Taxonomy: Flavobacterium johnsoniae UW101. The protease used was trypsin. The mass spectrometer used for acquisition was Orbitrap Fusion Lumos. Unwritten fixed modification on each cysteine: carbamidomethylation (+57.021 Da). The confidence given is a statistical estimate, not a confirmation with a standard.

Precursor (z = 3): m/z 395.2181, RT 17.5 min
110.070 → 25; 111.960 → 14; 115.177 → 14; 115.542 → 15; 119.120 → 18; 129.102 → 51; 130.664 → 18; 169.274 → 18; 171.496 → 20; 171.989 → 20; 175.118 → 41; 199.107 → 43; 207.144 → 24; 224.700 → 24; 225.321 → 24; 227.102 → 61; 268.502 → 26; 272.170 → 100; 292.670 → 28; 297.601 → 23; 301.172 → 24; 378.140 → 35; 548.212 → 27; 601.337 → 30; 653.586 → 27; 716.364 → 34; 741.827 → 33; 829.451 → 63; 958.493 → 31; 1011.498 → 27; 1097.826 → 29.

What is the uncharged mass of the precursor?
In daltons, 1182.632, from (m/z − 1.00728) × 3.

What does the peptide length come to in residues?
Length: 10 residues.

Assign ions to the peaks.
y1+ at 175.118; y2+ at 272.170; y5+ at 601.337; y5++ at 301.172; y6+ at 716.364; y7+ at 829.451; y8+ at 958.493

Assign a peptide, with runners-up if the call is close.
KPEIDNSKPR, probability 99%

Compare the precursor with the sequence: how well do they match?
m/z (calc) = 395.2192; error = -2.7 ppm.